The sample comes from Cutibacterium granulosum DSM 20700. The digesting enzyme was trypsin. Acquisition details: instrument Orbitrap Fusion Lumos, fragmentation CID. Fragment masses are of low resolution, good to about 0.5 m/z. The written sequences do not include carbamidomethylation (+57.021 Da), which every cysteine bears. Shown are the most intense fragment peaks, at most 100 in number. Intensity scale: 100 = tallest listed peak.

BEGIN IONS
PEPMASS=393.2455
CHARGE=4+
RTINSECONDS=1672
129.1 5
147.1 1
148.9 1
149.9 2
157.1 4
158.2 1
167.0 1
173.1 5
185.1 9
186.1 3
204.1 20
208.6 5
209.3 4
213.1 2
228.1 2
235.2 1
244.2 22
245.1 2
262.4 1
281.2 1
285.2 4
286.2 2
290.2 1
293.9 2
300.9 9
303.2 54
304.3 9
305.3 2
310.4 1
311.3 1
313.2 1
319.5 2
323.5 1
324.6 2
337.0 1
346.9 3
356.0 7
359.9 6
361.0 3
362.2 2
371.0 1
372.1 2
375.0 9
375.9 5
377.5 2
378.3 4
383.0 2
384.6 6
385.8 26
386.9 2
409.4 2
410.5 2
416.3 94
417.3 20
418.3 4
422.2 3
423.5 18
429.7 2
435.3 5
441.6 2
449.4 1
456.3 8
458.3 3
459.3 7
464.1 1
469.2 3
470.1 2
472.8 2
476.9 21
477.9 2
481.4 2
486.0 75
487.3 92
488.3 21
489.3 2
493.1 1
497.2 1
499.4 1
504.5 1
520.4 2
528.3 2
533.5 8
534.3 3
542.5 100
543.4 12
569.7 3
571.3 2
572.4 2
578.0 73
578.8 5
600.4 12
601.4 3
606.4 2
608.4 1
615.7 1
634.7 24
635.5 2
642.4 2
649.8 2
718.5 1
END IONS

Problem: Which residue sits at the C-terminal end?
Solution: It is lysine (K).

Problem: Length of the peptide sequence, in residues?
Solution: Residue count: 15.

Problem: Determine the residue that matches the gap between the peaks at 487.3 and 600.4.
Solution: Subtraction gives 113.1, which matches the residue mass of leucine or isoleucine (L/I) (113.1).

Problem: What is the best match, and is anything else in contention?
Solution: {"VKKPTSEVTIALVGK": "99%"}

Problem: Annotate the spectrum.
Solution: 129.1 is y1-H2O+ | 204.1 is y2+ | 244.2 is y5++ | 285.2 is y3-H2O+ | 300.9 is y6++ | 303.2 is y3+ | 385.8 is b7++ or b11+++ | 416.3 is y4+ | 417.3 is y4+ M+1 | 423.5 is b12+++ | 456.3 is y9-H2O++ or b13+++ | 476.9 is b9-H2O++ | 486.0 is b9++ | 487.3 is y5+ | 488.3 is y5+ M+1 | 542.5 is b10++ | 578.0 is b11++ | 600.4 is y6+ | 601.4 is y6+ M+1 | 634.7 is b12++

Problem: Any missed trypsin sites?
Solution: Yes, 1; the enzyme did not cut after K2.

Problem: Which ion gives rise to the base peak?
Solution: The peak at m/z 542.5 is b10++: the first 10 residues (VKKPTSEVTI), charge 2+.